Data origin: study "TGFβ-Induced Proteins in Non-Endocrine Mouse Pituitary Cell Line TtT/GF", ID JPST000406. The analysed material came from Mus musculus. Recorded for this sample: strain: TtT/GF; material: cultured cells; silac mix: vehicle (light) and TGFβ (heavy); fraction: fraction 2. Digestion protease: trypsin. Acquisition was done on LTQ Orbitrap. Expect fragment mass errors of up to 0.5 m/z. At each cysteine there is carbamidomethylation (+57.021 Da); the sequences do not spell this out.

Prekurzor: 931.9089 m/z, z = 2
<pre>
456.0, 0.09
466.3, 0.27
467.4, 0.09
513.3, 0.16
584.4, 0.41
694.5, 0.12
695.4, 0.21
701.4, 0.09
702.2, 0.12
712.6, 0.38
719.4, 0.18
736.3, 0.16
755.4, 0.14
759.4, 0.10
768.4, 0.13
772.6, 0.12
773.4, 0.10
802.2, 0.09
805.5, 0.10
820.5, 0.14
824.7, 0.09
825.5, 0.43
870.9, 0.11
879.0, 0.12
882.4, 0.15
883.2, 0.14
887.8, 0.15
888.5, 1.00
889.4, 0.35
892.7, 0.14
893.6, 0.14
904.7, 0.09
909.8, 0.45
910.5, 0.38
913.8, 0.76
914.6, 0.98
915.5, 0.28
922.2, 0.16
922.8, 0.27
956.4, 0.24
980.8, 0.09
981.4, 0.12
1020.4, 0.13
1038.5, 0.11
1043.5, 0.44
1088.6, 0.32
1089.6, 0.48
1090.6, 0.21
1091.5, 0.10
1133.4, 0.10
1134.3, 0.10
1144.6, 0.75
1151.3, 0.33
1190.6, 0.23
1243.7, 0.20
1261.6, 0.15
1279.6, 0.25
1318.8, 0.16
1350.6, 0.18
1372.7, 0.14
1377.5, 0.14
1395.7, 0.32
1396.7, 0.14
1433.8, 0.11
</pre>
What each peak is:
| m/z | ion |
|---|---|
| 513.3 | y5 |
| 584.4 | y6 +A |
| 712.6 | y7 +Q |
| 825.5 | y8 +I |
| 956.4 | y9 +M |
| 1043.5 | y10 +S |
| 1144.6 | y11 +T |
| 1243.7 | y12 +V |
| 1372.7 | y13 +E |
| 719.4 | b6 |
| 820.5 | b7 +T |
| 1038.5 | b9 +SM |
| 1151.3 | b10 +I |
| 1279.6 | b11 +Q |
| 1350.6 | b12 +A |
| 695.4 | y7-NH3 |
| 701.4 | b6-H2O |
| 702.2 | b6-NH3 |
| 802.2 | b7-H2O |
| 1020.4 | b9-H2O |
| 1133.4 | b10-H2O |
| 1261.6 | b11-H2O |
| 922.8 | prec-H2O++ |
Best match: CSNEEVTSMIQAGDTSK[Label:13C(6)], 0.99
PTMs: a heavy SILAC label on K17
Elemental formula: C66[13C]6H121N21O32S2
Precursor mass error: -5.2 ppm
Matched intensity: 37%
Bonds covered: 9 of 16
From protein: Inverted formin-2 (Inf2, Q0GNC1)
Residues: 683-699
Taxon: Mus musculus